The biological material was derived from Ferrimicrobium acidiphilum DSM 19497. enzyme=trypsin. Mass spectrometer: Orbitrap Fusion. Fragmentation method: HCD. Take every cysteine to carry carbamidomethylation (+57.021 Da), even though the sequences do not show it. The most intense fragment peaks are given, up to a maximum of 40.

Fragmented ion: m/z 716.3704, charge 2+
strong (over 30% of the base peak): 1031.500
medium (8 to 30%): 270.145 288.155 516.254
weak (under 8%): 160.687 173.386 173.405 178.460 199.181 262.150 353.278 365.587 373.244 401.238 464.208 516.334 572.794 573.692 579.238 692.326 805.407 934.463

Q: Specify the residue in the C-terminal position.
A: Arginine (R)

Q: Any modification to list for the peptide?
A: No reportable modification.

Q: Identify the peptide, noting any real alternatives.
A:
1. SSLIPELLDSDSR (0.99)

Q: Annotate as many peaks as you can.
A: y2+ (262.150); y4+ (464.208); y5+ (579.238); y6+ (692.326); y7+ (805.407); y9+ (1031.500); y9++ (516.254); y10++ (572.794); b3+ (288.155); b4+ (401.238); b3-H2O+ (270.145); a4+ (373.244)

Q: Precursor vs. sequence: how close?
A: A theoretical m/z of 716.3699 puts the error at +0.7 ppm.

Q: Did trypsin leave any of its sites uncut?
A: None.